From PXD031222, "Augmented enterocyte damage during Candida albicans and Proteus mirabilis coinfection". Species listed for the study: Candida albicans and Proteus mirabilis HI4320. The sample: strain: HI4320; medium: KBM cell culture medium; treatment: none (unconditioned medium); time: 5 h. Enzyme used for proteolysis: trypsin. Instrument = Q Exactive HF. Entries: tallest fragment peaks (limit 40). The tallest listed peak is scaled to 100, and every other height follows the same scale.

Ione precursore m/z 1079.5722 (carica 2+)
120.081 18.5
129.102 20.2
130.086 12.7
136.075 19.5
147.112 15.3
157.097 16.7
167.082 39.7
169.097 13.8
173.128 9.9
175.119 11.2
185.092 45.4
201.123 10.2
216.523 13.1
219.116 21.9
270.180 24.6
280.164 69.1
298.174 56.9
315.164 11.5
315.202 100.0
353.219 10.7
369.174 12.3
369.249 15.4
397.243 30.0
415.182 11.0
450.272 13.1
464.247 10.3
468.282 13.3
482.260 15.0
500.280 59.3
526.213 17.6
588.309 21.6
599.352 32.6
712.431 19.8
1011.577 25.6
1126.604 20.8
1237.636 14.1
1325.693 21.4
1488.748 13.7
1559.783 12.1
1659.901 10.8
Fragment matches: 147.112: y1, 315.202: y3, 500.280: y5, 599.352: y6, 712.431: y7, 1011.577: y10, 1126.604: y11, 1325.693: y13, 1488.748: y14, 1559.783: b15, 129.102: y1-H2O, 130.086: y1-NH3, 201.123: y2-NH3, 298.174: y3-NH3, 1237.636: y12-NH3, 185.092: b2-H2O, 369.174: b4-H2O, 482.260: b5-H2O, 157.097: int(VG), 169.097: int(PA), 270.180: int(LVG), 397.243: int(PSIV), 415.182: int(DGEI), 468.282: int(PSIVA), 136.075: imm(Y)
Match: TTPSIVAYAQDGEILVGQPAK
Confidence in the match: 99%
Modified residues: none; Theoretical neutral mass: 2157.1317 Da; Error: -0.9 ppm; Explained intensity: 68%; Backbone bonds with an ion: 9 of 20; Neutral mass: 2157.130 Da; Order not shown by the fragments: T1-A7, A9-Q10, G12-I14, G17-Q18, P19-A20